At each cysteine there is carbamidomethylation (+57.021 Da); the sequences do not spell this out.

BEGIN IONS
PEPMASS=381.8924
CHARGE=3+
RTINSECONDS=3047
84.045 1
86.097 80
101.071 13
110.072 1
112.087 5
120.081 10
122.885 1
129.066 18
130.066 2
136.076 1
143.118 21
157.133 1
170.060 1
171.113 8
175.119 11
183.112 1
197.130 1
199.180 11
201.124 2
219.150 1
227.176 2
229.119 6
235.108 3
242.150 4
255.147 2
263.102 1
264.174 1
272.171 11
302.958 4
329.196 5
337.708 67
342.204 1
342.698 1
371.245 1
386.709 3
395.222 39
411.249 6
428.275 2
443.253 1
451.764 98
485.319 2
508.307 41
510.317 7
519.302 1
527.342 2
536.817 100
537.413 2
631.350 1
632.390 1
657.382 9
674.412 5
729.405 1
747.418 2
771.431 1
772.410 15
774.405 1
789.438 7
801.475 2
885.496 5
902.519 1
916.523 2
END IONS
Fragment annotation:
m/z 175.12: y1
m/z 272.17: y2
m/z 428.28: y3
m/z 527.34: y4
m/z 264.17: y4++
m/z 674.41: y5
m/z 337.71: y5++
m/z 789.44: y6
m/z 395.22: y6++
m/z 902.52: y7
m/z 451.76: y7++
m/z 508.31: y8++
m/z 536.82: y9++
m/z 129.07: b2
m/z 242.15: b3
m/z 255.15: y2-NH3
m/z 411.25: y3-NH3
m/z 510.32: y4-NH3
m/z 657.38: y5-NH3
m/z 329.20: y5-NH3++
m/z 771.43: y6-H2O
m/z 772.41: y6-NH3
m/z 386.71: y6-NH3++
m/z 885.50: y7-NH3
m/z 443.25: y7-NH3++
m/z 101.07: a2
m/z 143.12: int GL-CO
m/z 171.11: int GL
m/z 199.18: int LL-CO
m/z 201.12: int LD-CO
m/z 227.18: int LL
m/z 229.12: int LD
m/z 235.11: int DF-CO
m/z 263.10: int DF
m/z 342.20: int LLD
m/z 86.10: imm(L/I)
m/z 112.09: imm(R-NH3)
m/z 120.08: imm(F)
Likeliest peptide: AGLLDFVRPR [high, 99%]
Mods: none | Calculated mass: 1142.6560 Da | Mass error: -0.6 ppm | Bond coverage: 9 of 9 | Source protein: ATP binding protein (FRAAL1291, Q0RR70) | Protein positions: 14-23 | Protein's organism: Frankia alni | Observed mass: 1142.655 Da

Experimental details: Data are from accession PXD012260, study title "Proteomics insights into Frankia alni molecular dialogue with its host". Sample species: Frankia alni ACN14a. Sample details: strain: ACN14a. Proteins were cut into peptides with trypsin. The instrument in this experiment was Q Exactive.